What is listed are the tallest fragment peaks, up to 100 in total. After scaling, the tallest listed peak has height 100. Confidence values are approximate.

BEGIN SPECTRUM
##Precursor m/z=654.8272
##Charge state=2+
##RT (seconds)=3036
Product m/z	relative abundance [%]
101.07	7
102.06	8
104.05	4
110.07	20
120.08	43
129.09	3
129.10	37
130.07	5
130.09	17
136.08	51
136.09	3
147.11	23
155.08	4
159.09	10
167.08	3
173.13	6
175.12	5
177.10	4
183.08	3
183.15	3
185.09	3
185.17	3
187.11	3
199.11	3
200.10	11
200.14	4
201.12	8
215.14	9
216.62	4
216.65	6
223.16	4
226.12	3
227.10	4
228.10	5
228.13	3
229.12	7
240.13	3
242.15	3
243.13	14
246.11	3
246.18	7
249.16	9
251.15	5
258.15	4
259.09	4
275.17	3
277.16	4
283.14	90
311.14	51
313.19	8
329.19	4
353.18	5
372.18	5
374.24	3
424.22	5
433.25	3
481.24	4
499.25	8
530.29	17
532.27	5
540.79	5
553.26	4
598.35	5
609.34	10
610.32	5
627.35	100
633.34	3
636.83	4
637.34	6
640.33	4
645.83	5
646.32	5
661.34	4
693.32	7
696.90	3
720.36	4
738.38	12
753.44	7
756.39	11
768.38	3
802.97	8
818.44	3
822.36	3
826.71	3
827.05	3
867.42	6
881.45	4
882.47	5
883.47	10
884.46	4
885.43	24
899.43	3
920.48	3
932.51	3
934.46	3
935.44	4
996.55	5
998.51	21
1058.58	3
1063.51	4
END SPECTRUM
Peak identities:
147.11  y1 +K
275.17  y2 +Q
433.25  y4 +GT
530.29  y5 +P
627.35  y6 +P
756.39  y7 +E
885.43  y8 +E
998.51  y9 +I
311.14  b2 +FY
424.22  b3 +I
553.26  b4 +E
129.10  y1-H2O
130.09  y1-NH3
258.15  y2-NH3
609.34  y6-H2O
610.32  y6-NH3
738.38  y7-H2O
867.42  y8-H2O
283.14  a2
155.08  internal-PG
199.11  internal-EP-CO
215.14  internal-IE-CO
227.10  internal-EP
243.13  internal-IE
249.16  internal-YI-CO
259.09  internal-EE
277.16  internal-YI
353.18  internal-PPGT
372.18  internal-IEE
481.24  internal-PPGTQ
101.07  imm. Q
102.06  imm. E
120.08  imm. F
136.08  imm. Y
Candidates:
  FYIEEPPGTQK, 0.99
Elemental formula: C61H89N13O19; Precursor error: +0.1 ppm; Bond coverage: 8 of 10; Protein match: 5'-3' exoribonuclease 1 (Xrn1, P97789); Position in protein: 737-747; Neutral mass: 1307.640 Da; Residues the ladder does not order: F1-Y2, G8-T9

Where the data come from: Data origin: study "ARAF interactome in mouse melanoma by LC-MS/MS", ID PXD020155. Sample from Mus musculus. Experimental condition: strain: NRAS-mutated mouse melanoma cells; material: cultured melanoma cells; medium: HAM F-12 with 10% fetal bovine serum; extract: anti-ARAF immunoprecipitation, on-bead tryptic digest. The proteins underwent trypsin digestion. Spectra were recorded on Q Exactive HF-X using HCD fragmentation.